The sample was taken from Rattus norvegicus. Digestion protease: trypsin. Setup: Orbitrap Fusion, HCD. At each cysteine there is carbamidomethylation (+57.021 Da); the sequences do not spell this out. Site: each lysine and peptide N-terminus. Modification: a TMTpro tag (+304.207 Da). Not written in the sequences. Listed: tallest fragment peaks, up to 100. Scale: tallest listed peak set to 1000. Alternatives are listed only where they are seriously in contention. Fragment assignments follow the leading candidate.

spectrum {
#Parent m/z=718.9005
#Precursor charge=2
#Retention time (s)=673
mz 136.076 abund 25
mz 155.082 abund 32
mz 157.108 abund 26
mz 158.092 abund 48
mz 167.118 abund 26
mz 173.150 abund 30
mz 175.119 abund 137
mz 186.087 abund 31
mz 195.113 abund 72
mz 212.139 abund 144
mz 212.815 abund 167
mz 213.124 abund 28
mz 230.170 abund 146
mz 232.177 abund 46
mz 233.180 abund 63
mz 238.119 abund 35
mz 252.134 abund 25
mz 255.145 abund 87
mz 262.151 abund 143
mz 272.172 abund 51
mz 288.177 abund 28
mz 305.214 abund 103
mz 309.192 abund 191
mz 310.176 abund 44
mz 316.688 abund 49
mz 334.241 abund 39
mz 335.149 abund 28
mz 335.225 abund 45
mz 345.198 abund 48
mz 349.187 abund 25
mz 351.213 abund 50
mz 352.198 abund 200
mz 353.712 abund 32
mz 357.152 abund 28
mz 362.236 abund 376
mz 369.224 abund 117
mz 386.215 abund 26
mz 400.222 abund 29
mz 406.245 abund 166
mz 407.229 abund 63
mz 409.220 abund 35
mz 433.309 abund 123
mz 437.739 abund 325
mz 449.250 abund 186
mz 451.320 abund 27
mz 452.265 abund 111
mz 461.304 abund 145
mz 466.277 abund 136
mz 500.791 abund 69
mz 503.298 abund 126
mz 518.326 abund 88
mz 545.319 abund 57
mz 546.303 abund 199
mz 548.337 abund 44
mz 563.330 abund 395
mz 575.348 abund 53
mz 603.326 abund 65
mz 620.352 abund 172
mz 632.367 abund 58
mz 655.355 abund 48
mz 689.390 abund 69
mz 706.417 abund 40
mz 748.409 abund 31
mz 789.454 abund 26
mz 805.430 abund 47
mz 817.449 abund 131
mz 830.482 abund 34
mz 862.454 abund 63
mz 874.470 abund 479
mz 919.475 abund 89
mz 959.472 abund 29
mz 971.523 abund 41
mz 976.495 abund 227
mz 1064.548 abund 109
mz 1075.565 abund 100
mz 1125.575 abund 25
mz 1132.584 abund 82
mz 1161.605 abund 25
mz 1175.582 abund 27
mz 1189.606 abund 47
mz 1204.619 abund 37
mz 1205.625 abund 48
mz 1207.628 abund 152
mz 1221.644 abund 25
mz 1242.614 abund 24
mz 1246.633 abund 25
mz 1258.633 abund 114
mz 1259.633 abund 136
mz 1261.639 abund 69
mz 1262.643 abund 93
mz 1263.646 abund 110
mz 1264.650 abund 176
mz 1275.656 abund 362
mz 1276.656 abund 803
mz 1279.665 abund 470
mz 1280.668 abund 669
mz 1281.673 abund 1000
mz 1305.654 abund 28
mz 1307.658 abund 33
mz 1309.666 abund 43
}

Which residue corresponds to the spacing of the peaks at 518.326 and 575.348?
Subtraction gives 57.022, which matches the residue mass of glycine (G) (57.021).

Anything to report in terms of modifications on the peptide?
No modifications to list.

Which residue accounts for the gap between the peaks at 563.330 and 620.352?
They sit 57.022 apart, and that matches glycine (G) (residue mass 57.021).

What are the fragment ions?
| m/z | ion |
|---|---|
| 157.108 | y1-H2O |
| 158.092 | y1-NH3 |
| 175.119 | y1 |
| 252.134 | GPP internal |
| 255.145 | y2-NH3 |
| 272.172 | y2 |
| 305.214 | tag ion |
| 334.241 | a1 |
| 349.187 | GPPP internal |
| 351.213 | y3-H2O |
| 352.198 | y3-NH3 |
| 362.236 | b1 |
| 369.224 | y3 |
| 433.309 | a2 |
| 449.250 | y4-NH3 |
| 461.304 | b2 |
| 466.277 | y4 |
| 518.326 | b3 |
| 546.303 | y5-NH3 |
| 563.330 | y5 |
| 575.348 | b4 |
| 603.326 | y6-NH3 |
| 620.352 | y6 |
| 632.367 | b5 |
| 689.390 | b6 |
| 748.409 | y7 |
| 789.454 | a7 |
| 805.430 | y8 |
| 817.449 | b7 |
| 862.454 | y9 |
| 874.470 | b8 |
| 919.475 | y10 |
| 959.472 | y11-NH3 |
| 971.523 | b9 |
| 976.495 | y11 |
| 1075.565 | y12 |

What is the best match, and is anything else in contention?
#1 GVGGGGQGPPPPR	99%

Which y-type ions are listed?
y1, y2, y3, y4, y5, y6, y7, y8, y9, y10, y11 and y12.

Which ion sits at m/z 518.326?
That's b3 at m/z 518.326, in other words the first 3 residues (GVG), charge 1+.

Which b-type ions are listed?
b1, b2, b3, b4, b5, b6, b7, b8 and b9.

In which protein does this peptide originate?
Protein PRRC2A (Prrc2a, Q6MG48), residues 909 to 921 (not unique: other genes encoding it, 1).